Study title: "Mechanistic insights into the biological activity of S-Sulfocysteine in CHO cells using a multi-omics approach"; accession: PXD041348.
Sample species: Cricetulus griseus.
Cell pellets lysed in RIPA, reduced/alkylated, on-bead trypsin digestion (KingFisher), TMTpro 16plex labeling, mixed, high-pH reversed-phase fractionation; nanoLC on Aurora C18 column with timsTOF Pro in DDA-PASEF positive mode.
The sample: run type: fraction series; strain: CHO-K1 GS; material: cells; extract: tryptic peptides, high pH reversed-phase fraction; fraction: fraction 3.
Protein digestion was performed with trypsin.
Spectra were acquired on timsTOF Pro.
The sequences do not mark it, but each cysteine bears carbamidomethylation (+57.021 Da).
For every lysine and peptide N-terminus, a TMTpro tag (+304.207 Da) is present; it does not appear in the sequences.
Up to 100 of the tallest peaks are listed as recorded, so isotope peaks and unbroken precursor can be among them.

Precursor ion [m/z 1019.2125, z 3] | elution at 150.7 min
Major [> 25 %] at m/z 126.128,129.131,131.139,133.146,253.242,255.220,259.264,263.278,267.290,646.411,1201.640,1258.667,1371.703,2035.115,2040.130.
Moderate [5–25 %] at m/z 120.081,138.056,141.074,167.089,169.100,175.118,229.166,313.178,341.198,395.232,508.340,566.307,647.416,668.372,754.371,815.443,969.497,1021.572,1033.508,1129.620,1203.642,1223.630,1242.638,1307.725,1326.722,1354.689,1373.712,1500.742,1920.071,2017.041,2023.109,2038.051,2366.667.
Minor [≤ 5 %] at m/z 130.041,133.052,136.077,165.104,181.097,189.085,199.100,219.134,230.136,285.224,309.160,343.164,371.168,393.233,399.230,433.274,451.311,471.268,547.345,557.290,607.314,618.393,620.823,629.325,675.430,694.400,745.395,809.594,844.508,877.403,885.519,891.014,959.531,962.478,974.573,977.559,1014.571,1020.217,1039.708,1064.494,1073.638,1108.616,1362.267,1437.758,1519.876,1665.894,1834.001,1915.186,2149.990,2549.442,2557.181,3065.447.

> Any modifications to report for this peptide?
Yes, list oxidation on M19.

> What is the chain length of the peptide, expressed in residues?
The peptide has 23 residues.

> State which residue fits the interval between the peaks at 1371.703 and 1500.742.
With a residue mass of 129.043, glutamate (E) matches the gap of 129.039.

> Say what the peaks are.
451.31: y1, 508.34: y2, 668.37: y3, 815.44: y4, 962.48: y5, 1033.51: y6, 1371.70: y9, 1500.74: y10, 547.35: b2, 646.41: b3, 844.51: b5, 959.53: b6, 1201.64: b9, 1258.67: b10, 2023.11: b17, 629.33: y8-NH3 2+, 1354.69: y9-NH3, 120.08: Imm-F, 126.13: reporter ion, 129.13: reporter ion, 131.14: reporter ion, 133.15: reporter ion, 647.42: b3 M+1

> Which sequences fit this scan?
1) LEVPTDGNAGLLAEPQIAM(ox)FCGK: secure, 99%

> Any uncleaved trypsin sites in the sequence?
The peptide contains none.

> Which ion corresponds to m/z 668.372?
The ion observed at m/z 668.372 is y3. It represents the last 3 residues (CGK), charge 1+.